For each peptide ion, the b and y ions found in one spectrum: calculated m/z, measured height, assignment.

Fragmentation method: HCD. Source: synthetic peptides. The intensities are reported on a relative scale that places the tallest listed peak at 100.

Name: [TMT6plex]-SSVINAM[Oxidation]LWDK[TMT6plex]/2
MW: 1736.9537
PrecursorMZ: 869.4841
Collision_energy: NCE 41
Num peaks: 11
317.202 38 b1
376.276 93 y1
404.234 100 b2
491.303 29 y2
503.303 94 b3
616.387 48 b4
677.382 26 y3
730.430 61 b5
790.466 15 y4
801.467 39 b6
948.502 2 b7

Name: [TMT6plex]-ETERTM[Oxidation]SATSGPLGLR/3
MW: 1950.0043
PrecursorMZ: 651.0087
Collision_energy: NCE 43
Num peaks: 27
175.119 100 y1
278.184 6 y5++
288.203 5 y2
306.695 2 y6++
345.224 15 y3
350.211 1 y7++
359.213 39 b1
373.206 24 b4++
400.735 2 y8++
423.730 4 b5++
458.309 8 y4
460.260 25 b2
540.763 3 b7++
555.361 20 y5
576.282 4 b8++
589.303 46 b3
612.383 35 y6
626.806 4 b9++
670.322 4 b10++
698.832 30 b11++
745.404 2 b4
747.359 2 b12++
800.462 42 y8
803.901 2 b13++
832.412 3 b14++
871.500 27 y9
958.532 22 y10

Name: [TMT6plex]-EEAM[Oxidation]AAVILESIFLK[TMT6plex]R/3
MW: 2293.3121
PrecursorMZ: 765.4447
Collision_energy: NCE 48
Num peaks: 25
175.119 81 y1
359.213 84 b1
396.768 3 y4++
453.310 3 y5++
488.255 88 b2
496.826 24 y6++
532.377 15 y2
559.292 100 b3
561.348 3 y7++
617.890 6 y8++
645.461 9 y3
674.432 10 y9++
706.328 35 b4
723.966 3 y10++
777.365 28 b5
792.529 19 y4
795.003 7 y12++
848.402 28 b6
905.613 8 y5
947.471 12 b7
992.645 27 y6
1121.688 22 y7
1234.772 20 y8
1347.856 12 y9
1446.925 6 y10

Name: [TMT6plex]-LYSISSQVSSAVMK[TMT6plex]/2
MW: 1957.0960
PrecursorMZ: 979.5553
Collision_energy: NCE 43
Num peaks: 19
343.254 100 b1
376.276 47 y1
506.318 59 b2
507.316 49 y2
593.350 82 b3
606.385 24 y3
677.422 11 y4
706.434 23 b4
764.454 11 y5
793.466 24 b5
851.486 18 y6
880.498 13 b6
950.554 8 y7
1008.556 23 b7
1107.625 9 b8
1165.645 5 y9
1194.657 4 b9
1252.677 6 y10
1281.689 5 b10

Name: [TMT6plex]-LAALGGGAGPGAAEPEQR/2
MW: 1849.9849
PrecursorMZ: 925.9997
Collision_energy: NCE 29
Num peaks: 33
175.119 20 y1
303.178 47 y2
343.254 60 b1
414.291 58 b2
432.220 1 y3
485.328 82 b3
529.273 100 y4
598.413 64 b4
627.297 1 y14++
655.434 25 b5
658.315 9 y5
712.456 16 b6
729.353 10 y6
769.477 20 b7
800.390 6 y7
840.514 36 b8
857.411 3 y8
897.536 33 b9
954.464 22 y9
1011.485 32 y10
1051.610 8 b11
1082.522 13 y11
1122.647 18 b12
1139.544 15 y12
1193.684 19 b13
1196.565 26 y13
1253.587 93 y14
1322.727 69 b14
1366.671 47 y15
1437.708 39 y16
1508.745 53 y17
1548.822 13 b16
1676.880 8 b17

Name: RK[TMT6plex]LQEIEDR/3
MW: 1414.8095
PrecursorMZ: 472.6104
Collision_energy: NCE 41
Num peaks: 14
175.119 100 y1
290.146 34 y2
314.229 4 b3++
378.258 7 b4++
419.188 7 y3
442.779 27 b5++
499.321 5 b6++
532.273 14 y4
563.843 10 b7++
621.356 10 b8++
630.361 19 y8++
661.315 5 y5
789.374 6 y6
902.458 9 y7

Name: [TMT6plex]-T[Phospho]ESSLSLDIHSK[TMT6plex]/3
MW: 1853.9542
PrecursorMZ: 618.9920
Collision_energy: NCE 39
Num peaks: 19
300.687 46 y3++
357.229 8 y4++
376.276 25 y1
411.184 5 b1
414.742 3 y5++
463.308 100 y2
471.285 1 y6++
540.227 3 b2
600.367 38 y3
627.259 3 b3
713.451 7 y4
714.291 4 b4
827.375 3 b5
828.478 6 y5
914.407 2 b6
941.562 1 y6
1028.594 2 y7
1142.518 9 b8
1255.602 1 b9

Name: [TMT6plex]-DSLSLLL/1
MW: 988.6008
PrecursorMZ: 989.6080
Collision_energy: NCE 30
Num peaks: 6
345.197 20 b1
432.229 18 b2
545.313 36 b3
632.345 55 b4
745.429 91 b5
858.513 100 b6

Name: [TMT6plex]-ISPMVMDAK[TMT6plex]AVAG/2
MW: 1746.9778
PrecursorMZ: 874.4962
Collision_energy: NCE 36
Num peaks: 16
343.254 100 b1
430.286 92 b2
658.380 20 b4
674.440 16 y5
716.409 42 b9++
745.477 53 y6
751.927 47 b10++
757.448 18 b5
801.462 25 b11++
836.980 10 b12++
888.488 10 b6
991.544 16 y8
1003.515 39 b7
1074.552 13 b8
1318.706 22 y11
1405.738 17 y12